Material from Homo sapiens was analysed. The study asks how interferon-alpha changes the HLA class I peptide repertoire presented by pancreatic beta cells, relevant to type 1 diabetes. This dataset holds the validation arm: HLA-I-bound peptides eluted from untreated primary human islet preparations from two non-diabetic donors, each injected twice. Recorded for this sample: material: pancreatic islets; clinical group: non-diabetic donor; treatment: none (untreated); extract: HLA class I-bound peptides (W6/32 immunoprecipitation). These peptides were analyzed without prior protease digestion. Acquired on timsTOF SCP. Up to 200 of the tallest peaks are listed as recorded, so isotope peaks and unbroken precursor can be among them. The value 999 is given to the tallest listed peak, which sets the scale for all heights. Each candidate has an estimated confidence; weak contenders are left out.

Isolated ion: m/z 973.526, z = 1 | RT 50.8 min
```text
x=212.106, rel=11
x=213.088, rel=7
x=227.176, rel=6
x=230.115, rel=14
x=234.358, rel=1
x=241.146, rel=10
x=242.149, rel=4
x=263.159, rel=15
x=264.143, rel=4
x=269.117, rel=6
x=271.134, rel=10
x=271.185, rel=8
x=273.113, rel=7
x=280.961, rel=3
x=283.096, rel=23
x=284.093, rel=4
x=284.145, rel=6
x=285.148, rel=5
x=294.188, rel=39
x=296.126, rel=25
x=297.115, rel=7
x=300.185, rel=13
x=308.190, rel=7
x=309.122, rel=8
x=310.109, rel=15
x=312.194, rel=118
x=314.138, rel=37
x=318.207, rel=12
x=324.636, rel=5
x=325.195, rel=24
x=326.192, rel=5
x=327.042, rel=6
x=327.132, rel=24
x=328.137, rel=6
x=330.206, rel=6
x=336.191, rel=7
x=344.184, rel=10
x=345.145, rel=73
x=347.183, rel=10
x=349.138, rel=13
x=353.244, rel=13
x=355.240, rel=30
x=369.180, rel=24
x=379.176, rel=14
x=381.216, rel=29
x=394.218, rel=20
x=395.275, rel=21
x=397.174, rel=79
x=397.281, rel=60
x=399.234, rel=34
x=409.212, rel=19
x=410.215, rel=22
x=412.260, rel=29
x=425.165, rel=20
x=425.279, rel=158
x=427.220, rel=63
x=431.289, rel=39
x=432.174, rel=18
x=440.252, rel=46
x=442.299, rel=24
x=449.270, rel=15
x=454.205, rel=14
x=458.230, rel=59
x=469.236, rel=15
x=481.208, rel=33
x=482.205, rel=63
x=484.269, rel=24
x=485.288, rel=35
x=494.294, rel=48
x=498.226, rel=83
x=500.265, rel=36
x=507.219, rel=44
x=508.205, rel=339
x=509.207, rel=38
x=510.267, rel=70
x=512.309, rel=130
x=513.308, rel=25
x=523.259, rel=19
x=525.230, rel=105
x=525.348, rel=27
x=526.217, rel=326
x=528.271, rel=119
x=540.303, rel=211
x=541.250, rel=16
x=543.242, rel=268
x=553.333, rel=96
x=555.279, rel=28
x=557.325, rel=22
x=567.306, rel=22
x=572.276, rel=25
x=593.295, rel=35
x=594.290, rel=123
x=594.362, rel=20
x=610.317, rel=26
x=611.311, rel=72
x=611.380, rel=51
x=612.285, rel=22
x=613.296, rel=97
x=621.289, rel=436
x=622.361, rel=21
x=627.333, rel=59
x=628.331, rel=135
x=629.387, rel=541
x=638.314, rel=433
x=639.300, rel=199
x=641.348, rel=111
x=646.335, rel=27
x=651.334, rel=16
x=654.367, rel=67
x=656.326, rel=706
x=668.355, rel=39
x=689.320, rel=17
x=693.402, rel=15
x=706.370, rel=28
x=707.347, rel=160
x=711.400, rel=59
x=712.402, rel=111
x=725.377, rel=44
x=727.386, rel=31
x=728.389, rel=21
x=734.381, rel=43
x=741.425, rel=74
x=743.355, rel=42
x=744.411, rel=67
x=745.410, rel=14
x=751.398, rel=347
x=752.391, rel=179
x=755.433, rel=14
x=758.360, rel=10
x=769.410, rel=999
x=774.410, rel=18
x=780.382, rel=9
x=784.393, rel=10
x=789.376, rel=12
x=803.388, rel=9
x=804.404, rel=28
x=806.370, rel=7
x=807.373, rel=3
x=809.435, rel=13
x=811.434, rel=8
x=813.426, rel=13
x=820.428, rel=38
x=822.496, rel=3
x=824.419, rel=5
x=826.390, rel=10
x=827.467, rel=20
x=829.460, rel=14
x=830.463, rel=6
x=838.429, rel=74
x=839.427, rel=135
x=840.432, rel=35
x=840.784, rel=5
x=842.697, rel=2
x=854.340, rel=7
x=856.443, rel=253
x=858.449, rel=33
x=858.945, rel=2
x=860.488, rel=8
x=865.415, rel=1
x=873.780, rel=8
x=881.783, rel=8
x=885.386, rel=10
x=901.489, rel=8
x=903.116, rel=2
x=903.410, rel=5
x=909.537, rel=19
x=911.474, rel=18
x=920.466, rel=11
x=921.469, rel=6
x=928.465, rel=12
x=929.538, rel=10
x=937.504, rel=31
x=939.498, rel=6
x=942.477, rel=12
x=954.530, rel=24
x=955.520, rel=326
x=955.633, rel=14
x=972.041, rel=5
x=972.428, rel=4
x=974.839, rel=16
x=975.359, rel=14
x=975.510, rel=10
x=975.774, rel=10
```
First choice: QTDPTLLSV (confidence 99%)
Chemical formula: C42H72N10O16 | Calculated mass: 972.5128 Da | Explained intensity: 55% | Organism: Homo sapiens | Neutral mass: 972.519 Da | Order not fixed by the main ion series: Q1-T2, P4-T5
Assignments: 213.088 [internal DP] | 227.176 [internal LL] | 230.115 [b2] | 296.126 [internal TDP-H2O] | 312.194 [internal PTL] | 314.138 [internal TDP] | 345.145 [b3] | 425.165 [b4-NH3] | 425.279 [internal PTLL] | 427.220 [internal DPTL] | 431.289 [y4] | 512.309 [internal PTLLS] | 513.308 [internal PTLLS isotope] | 525.230 [b5-H2O] | 526.217 [b5-NH3] | 543.242 [b5] | 611.380 [y6-H2O] | 628.331 [a6] | 629.387 [y6] | 638.314 [b6-H2O] | 639.300 [b6-NH3] | 656.326 [b6] | 741.425 [a7] | 744.411 [y7] | 745.410 [y7 isotope] | 751.398 [b7-H2O] | 752.391 [b7-NH3] | 769.410 [b7] | 838.429 [b8-H2O] | 856.443 [b8] | 955.520 [precursor-H2O]